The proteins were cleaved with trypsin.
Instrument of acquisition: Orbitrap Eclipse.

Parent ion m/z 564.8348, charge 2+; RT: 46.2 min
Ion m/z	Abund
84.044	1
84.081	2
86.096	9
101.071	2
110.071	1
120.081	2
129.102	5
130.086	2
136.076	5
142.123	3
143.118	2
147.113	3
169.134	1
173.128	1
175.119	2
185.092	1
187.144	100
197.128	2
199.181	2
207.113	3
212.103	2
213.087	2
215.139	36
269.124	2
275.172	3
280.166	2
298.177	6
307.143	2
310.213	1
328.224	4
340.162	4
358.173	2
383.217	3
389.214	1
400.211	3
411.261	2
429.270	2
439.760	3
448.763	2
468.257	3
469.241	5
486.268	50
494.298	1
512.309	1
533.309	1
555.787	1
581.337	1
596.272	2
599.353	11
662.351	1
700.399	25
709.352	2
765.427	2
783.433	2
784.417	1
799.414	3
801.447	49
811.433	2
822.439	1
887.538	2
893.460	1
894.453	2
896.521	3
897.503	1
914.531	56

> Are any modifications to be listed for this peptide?
Negative.

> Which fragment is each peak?
84.081 = imm. K-NH3, 86.096 = imm. L/I, 129.102 = y(1)-H2O, 130.086 = y(1)-NH3, 147.113 = y(1), 187.144 = a(2), 197.128 = b(2)-H2O, 212.103 = internal PN, 215.139 = b(2), 269.124 = internal PNG, 275.172 = y(3), 310.213 = b(3)-H2O, 328.224 = b(3), 340.162 = internal PNGA, 389.214 = y(4), 411.261 = b(4)-H2O, 429.270 = b(4), 448.763 = y(9)-H2O^2, 469.241 = y(5)-NH3, 486.268 = y(5), 512.309 = b(5)-H2O, 599.353 = y(6), 700.399 = y(7), 783.433 = y(8)-H2O, 784.417 = y(8)-NH3, 801.447 = y(8), 896.521 = y(9)-H2O, 897.503 = y(9)-NH3, 914.531 = y(9)

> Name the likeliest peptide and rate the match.
TIITTLPNGAK, probability 0.99

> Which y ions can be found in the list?
y1, y3, y4, y5, y6, y7, y8 and y9.

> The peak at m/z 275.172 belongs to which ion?
The signal at m/z 275.172 is annotated y(3): the last 3 residues (GAK), charge 1+.